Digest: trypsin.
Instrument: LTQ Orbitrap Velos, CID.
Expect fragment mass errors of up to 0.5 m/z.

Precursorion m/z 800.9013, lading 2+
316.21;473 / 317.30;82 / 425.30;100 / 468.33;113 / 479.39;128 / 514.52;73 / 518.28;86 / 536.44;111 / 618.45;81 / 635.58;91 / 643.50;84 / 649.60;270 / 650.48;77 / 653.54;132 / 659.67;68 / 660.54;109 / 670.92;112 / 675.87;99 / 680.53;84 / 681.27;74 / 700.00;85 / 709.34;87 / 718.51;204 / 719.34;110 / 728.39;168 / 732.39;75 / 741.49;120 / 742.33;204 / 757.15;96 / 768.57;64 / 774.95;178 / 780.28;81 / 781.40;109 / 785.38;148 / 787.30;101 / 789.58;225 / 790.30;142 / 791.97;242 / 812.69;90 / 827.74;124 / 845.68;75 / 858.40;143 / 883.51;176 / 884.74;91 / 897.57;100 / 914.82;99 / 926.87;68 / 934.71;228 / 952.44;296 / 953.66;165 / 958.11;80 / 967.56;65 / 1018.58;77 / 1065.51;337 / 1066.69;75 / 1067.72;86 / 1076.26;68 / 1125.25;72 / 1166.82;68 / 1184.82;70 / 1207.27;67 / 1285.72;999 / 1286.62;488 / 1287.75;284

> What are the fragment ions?
b(11) at 1285.72, b(11) iso1 at 1286.62, y(3) at 316.21, b(9) at 1065.51, b(8) at 952.44, y(6) at 649.60, precursor-H2O^2 at 791.97, b(7) at 789.58, b(6) at 718.51, y(8) at 883.51, y(4) at 479.39, y(5) at 536.44, b(6) iso1 at 719.34, y(7) at 812.69, b(4) at 518.28, y(6) iso1 at 650.48, b(9) iso1 at 1066.69

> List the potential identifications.
M(+15.99)KEIAEAYLGYPVT, high

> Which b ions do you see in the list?
b4, b6, b7, b8, b9 and b11.